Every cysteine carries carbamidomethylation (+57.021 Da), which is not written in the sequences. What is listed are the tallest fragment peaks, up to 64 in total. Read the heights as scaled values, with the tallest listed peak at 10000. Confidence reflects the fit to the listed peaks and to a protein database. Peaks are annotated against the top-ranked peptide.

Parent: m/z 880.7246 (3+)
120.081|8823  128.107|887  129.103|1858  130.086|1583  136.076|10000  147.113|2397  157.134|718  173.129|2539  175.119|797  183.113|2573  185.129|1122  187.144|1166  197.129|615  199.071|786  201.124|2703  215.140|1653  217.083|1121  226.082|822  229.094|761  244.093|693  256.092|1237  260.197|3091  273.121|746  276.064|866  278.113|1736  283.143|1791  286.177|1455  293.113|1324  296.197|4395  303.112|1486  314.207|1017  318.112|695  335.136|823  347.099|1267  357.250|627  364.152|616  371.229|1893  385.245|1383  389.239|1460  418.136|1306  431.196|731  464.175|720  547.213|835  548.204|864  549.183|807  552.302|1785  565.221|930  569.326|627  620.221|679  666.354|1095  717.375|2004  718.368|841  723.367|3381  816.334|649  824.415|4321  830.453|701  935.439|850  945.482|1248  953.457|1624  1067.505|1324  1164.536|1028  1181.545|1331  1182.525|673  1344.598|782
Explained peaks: [(147.11, "y1 +K"), (260.20, "y2 +L"), (389.24, "y3 +E"), (552.30, "y4 +Y"), (723.37, "y6 +GN"), (824.42, "y7 +T"), (953.46, "y8 +E"), (1067.51, "y9 +N"), (1181.55, "y10 +N"), (1344.60, "y11 +Y"), (201.12, "b2 +VT"), (314.21, "b3 +L"), (385.25, "b4 +A"), (129.10, "y1-H2O"), (130.09, "y1-NH3"), (371.23, "y3-H2O"), (935.44, "y8-H2O"), (183.11, "b2-H2O"), (296.20, "b3-H2O"), (173.13, "a2"), (357.25, "a4"), (157.13, "LA-CO internal"), (185.13, "LA internal"), (187.14, "TL-CO internal"), (197.13, "TL-H2O internal"), (199.07, "SE-H2O internal"), (215.14, "TL internal"), (217.08, "SE internal"), (226.08, "NE-H2O internal"), (229.09, "NN internal"), (244.09, "NE internal"), (273.12, "TGN internal"), (276.06, "DC internal"), (278.11, "YN internal"), (286.18, "TLA internal"), (293.11, "YE internal"), (303.11, "CAA internal"), (318.11, "AMD internal"), (335.14, "GNY internal"), (347.10, "DCA internal"), (364.15, "SEF internal"), (418.14, "DCAA internal"), (431.20, "LAMD internal"), (464.18, "GNYE internal"), (120.08, "imm F"), (136.08, "imm Y")]
Rank 1: VTLAMDCAASEFYNNETGNYELK [firm]
Modifications: only the fixed ones; Calculated monoisotopic mass: 2639.1520 Da; Matched intensity: 83%; Backbone bonds with an ion: 13 of 22; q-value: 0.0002; Source protein: Enolase (eno, B4EUF7); Protein's organism: Proteus mirabilis; Measured neutral mass: 2639.152 Da; Residues the ladder does not order: V1-T2, M5-F12, G18-N19

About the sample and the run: The study's record names Candida albicans and Proteus mirabilis HI4320. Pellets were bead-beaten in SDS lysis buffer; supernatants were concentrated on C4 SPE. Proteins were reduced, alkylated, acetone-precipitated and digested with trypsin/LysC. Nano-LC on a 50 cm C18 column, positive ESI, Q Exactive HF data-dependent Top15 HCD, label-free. Sample conditions: strain: HI4320; medium: KBM cell culture medium; treatment: none (unconditioned medium); time: 5 h. The digest was prepared with trypsin. MS/MS acquired on Q Exactive HF.